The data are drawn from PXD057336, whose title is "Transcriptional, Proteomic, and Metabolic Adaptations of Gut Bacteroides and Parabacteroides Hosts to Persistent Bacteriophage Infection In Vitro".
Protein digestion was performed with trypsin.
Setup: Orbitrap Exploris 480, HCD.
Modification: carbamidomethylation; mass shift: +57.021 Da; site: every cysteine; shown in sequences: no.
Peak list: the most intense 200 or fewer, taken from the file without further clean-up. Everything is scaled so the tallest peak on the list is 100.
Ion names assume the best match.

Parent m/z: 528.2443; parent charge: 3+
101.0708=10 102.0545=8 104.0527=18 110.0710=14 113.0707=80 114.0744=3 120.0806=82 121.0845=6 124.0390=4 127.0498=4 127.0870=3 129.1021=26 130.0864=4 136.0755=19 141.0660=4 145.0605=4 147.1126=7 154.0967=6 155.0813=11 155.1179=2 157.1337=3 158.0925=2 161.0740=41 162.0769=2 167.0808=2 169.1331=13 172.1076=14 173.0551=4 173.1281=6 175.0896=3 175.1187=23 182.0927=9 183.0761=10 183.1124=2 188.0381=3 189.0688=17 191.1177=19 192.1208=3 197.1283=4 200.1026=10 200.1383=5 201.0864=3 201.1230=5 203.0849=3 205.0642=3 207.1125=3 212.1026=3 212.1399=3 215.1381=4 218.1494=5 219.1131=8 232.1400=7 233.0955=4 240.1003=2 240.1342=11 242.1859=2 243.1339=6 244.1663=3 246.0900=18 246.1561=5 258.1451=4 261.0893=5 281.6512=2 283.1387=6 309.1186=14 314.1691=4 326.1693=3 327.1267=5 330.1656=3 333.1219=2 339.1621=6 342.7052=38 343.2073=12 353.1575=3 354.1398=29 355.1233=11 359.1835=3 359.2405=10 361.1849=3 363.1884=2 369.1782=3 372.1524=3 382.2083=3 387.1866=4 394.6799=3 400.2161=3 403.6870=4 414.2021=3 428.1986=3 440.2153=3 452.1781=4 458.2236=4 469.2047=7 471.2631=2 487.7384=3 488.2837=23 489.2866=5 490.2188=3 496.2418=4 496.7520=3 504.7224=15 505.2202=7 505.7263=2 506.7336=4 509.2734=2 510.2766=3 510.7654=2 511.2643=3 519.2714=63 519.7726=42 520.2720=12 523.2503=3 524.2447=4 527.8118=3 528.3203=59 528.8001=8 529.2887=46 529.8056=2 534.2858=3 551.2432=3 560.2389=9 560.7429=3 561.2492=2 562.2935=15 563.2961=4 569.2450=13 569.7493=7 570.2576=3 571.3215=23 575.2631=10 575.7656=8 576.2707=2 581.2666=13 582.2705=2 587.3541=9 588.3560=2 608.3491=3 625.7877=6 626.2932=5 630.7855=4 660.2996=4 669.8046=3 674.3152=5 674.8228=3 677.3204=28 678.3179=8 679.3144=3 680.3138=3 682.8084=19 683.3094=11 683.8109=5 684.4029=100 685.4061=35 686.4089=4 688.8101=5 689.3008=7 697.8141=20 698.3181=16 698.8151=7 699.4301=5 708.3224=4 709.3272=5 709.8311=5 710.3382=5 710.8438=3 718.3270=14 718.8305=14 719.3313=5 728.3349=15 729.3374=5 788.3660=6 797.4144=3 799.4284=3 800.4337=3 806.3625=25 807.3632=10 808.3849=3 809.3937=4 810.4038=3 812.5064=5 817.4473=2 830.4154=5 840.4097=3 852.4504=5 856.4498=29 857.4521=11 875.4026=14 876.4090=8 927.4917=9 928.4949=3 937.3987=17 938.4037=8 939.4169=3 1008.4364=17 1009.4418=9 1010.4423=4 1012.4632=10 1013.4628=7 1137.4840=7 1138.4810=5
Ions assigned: 175.1187: y1+ | 232.1400: y2+ | 361.1849: y3+ | 524.2447: y4+ | 581.2666: y5+ | 728.3349: y6+ | 875.4026: y7+ | 1012.4632: y8+ | 506.7336: y8++ | 575.2631: y9++ | 682.8084: y11++ | 718.3270: y12++ | 219.1131: b2+ | 708.3224: b6+ | 428.1986: b7++ | 158.0925: y1-NH3+ | 630.7855: y10-NH3++ | 709.3272: y12-H2O++ | 191.1177: a2+ | 353.1575: internal SQH | 101.0708: immonium Q | 102.0545: immonium E | 110.0710: immonium H | 120.0806: immonium F | 136.0755: immonium Y | 121.0845: immonium F M+1 | 192.1208: a2+ M+1 | 575.7656: y9++ M+1 | 576.2707: y9++ M+2 | 582.2705: y5+ M+1 | 683.3094: y11++ M+1 | 683.8109: y11++ M+2 | 709.8311: y12-H2O++ M+1 | 710.3382: y12-H2O++ M+2 | 710.8438: y12-H2O++ M+3 | 718.8305: y12++ M+1 | 719.3313: y12++ M+2 | 729.3374: y6+ M+1 | 876.4090: y7+ M+1 | 1013.4628: y8+ M+1
Matches: {"FASQHHFFGYEGR": "almost certain"}
Mods: none
Mass error: -0.2 ppm
Intensity explained: 21%
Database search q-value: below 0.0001
Species: Bacteroides intestinalis
Order taken from the database: S3-Q4